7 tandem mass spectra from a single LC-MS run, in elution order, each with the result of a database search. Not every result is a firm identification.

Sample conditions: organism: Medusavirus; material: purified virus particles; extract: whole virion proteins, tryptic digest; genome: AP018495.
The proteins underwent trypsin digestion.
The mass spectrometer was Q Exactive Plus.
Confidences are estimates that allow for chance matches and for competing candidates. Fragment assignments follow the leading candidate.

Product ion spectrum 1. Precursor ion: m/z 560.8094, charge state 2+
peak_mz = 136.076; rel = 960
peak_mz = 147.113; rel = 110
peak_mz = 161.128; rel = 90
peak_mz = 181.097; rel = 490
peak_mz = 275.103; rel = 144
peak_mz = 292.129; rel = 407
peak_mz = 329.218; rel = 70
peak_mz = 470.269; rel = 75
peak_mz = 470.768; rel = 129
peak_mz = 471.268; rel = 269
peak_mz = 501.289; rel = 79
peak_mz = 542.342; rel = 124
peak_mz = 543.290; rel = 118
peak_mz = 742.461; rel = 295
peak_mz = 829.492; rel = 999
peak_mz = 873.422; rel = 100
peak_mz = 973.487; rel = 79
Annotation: none made
Plausible peptides: no confident match

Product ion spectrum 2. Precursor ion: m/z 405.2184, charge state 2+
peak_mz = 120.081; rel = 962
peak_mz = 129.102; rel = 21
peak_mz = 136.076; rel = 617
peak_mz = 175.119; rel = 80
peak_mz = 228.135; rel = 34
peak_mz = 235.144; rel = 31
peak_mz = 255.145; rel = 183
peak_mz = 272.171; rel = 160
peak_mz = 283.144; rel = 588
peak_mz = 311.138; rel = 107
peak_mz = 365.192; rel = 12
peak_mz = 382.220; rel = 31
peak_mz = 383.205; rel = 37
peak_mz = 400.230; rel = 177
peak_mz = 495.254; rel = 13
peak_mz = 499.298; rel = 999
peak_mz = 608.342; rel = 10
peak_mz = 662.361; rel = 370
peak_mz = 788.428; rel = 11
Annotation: none made
Plausible peptides: unknown

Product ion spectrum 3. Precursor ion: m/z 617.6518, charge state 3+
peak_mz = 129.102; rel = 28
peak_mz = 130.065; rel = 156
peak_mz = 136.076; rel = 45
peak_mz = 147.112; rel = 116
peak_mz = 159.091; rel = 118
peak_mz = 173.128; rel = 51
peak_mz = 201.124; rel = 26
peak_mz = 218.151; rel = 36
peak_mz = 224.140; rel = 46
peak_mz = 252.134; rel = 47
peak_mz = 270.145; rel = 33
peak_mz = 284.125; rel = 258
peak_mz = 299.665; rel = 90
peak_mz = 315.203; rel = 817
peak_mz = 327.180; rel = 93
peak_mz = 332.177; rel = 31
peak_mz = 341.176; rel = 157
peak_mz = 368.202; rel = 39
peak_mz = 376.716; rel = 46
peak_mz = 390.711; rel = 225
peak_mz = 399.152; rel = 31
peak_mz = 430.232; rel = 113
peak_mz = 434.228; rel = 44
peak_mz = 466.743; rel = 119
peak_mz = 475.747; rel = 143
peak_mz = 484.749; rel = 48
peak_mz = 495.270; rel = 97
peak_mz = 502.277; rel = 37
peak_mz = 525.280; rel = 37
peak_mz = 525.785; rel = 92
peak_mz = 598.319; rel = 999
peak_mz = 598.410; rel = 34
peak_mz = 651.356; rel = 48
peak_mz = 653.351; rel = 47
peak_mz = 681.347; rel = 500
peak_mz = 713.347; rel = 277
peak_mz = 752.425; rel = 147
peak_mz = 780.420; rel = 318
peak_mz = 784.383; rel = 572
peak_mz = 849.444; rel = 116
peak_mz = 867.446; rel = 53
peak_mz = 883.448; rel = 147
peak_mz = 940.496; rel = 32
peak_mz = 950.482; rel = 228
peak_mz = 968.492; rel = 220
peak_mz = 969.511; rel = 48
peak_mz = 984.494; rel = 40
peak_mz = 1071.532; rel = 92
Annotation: none made
Plausible peptides: unassigned

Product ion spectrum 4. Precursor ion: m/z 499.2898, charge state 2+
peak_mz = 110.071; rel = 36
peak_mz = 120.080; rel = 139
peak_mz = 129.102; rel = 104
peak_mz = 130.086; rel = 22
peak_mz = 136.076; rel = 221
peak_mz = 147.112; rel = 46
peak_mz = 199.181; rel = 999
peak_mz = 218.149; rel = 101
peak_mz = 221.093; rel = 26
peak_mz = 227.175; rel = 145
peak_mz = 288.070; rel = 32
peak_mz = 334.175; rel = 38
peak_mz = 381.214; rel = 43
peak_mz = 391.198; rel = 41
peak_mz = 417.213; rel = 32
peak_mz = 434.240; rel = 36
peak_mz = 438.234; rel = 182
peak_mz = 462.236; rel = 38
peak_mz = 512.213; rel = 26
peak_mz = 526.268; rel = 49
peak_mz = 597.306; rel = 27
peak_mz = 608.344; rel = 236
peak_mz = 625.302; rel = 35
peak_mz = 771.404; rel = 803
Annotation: 147.11 is y1 +K; 218.15 is y2 +A; 381.21 is y3 +Y; 438.23 is y4 +G; 608.34 is y6 +GL; 771.40 is y7 +Y; 227.18 is b2 +LI; 129.10 is y1-18; 130.09 is y1-17; 199.18 is a2; 221.09 is internal YG; 334.18 is internal IYG; 391.20 is internal YGLG; 136.08 is Y immonium
Plausible peptides:
1) LIYGLGYAK, probability 95%
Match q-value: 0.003

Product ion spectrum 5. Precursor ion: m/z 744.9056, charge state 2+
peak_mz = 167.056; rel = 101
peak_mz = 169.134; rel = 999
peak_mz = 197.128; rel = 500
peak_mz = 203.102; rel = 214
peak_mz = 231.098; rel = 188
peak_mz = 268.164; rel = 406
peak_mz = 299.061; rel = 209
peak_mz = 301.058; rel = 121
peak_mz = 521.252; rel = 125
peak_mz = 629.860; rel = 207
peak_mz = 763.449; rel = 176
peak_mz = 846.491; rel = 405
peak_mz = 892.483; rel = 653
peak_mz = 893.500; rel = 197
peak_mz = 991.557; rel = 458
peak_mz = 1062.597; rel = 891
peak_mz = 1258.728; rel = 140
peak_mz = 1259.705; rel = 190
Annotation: 763.45 is y6; 892.48 is y7 +E; 991.56 is y8 +V; 1062.60 is y9 +A; 1258.73 is y11 +PV; 629.86 is y11^2+; 231.10 is b2 +TE; 203.10 is a2; 169.13 is internal PV-28; 197.13 is internal PV; 268.16 is internal PVA
Plausible peptides:
1) TEPVAVEQALLYR, probability 90%
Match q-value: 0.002

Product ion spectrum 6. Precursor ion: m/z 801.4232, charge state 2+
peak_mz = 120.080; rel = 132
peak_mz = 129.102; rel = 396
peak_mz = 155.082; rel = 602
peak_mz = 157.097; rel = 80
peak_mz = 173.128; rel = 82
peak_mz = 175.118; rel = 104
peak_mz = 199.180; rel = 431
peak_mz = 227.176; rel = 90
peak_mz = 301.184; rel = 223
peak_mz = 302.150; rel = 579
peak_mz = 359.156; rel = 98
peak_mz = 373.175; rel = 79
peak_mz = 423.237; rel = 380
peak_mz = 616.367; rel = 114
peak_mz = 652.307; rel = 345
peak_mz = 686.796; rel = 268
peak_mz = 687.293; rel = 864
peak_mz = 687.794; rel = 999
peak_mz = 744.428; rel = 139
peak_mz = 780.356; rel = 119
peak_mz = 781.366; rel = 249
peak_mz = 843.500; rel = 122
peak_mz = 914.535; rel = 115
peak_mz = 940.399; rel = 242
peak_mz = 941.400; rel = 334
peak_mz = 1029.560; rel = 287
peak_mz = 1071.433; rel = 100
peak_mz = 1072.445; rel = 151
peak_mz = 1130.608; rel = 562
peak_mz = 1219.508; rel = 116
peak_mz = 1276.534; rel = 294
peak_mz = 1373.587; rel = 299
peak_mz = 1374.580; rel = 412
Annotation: 301.18 is y3 +GPK; 616.37 is y6 +TTL; 744.43 is y7 +Q; 843.50 is y8 +V; 914.54 is y9 +A; 1029.56 is y10 +D; 1130.61 is y11 +T; 157.10 is b2 +GV; 359.16 is b4 +DS; 129.10 is a2
Plausible peptides:
1) GVDSLTDAVQTTLGPK, probability 99%
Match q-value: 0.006
Apparently also in the isolation window: IIPGFMC[+57.0215]QGGDFTR (2+, m/z 799.88): 175.12 is y1; 227.18 is b2; 423.24 is y3; 652.31 is y6; 940.40 is y8; 1071.43 is y9

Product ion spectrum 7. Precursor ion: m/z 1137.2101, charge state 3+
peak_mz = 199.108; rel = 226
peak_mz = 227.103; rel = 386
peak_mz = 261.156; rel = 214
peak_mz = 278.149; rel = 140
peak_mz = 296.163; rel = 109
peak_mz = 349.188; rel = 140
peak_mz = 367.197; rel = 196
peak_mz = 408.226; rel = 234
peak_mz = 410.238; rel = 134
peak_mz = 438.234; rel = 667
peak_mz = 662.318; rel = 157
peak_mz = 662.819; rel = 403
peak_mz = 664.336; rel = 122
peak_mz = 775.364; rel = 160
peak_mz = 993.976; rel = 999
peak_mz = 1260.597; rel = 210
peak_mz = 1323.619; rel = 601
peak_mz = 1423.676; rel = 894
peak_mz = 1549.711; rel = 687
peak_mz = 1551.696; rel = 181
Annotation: 261.16 is y3 +GGK; 408.23 is y4 +F; 1323.62 is y12; 662.32 is y12^2+; 1549.71 is y14 +PE; 775.36 is y14^2+; 993.98 is y19^2+; 1260.60 is b11; 1423.68 is b12 +Y; 410.24 is b4-18; 199.11 is internal PT; 227.10 is internal PE; 278.15 is internal PPT-18; 296.16 is internal PPT; 367.20 is internal PPTA; 438.23 is internal PPTAA
Plausible peptides:
1) KEGLDVFQDDIYPPTAAPEPTTTAEEWFGGK, probability 60%